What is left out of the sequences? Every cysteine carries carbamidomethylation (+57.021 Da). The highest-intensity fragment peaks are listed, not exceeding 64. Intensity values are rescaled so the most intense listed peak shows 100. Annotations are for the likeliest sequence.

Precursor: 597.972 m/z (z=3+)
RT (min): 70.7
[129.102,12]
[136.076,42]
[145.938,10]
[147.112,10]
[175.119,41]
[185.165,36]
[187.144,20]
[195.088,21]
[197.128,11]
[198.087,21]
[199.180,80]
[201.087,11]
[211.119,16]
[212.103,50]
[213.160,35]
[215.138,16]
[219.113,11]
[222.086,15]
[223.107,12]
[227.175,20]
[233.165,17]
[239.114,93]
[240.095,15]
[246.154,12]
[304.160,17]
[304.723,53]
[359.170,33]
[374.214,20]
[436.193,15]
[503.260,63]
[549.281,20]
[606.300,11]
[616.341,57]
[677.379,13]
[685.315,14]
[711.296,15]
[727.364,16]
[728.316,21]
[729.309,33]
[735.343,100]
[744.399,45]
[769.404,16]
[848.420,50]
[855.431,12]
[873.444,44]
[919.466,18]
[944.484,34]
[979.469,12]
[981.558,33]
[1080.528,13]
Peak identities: 175.119 -> y1 +R | 246.154 -> y2 +A | 374.214 -> y3 +Q | 503.260 -> y4 +E | 616.341 -> y5 +L | 744.399 -> y6 +Q | 873.444 -> y7 +E | 944.484 -> y8 +A | 436.193 -> b4 | 549.281 -> b5 +L | 606.300 -> b6 +G | 735.343 -> b7 +E | 848.420 -> b8 +L | 919.466 -> b9 +A | 727.364 -> y6-17 | 855.431 -> y7-18 | 769.404 -> y14-18^2+ | 359.170 -> b7-18^2+ | 201.087 -> int AE
Leading candidate: [Acetyl]-HGQALGELAEQLEQAR
Posterior probability: 0.25
Lower-ranked matches: none of these, 0.75
Neutral mass: 1790.894 Da

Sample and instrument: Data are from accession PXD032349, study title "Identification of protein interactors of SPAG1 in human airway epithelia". The material is from Homo sapiens. enzyme=trypsin. Tandem mass spectra were obtained on Q Exactive HF by means of HCD fragmentation.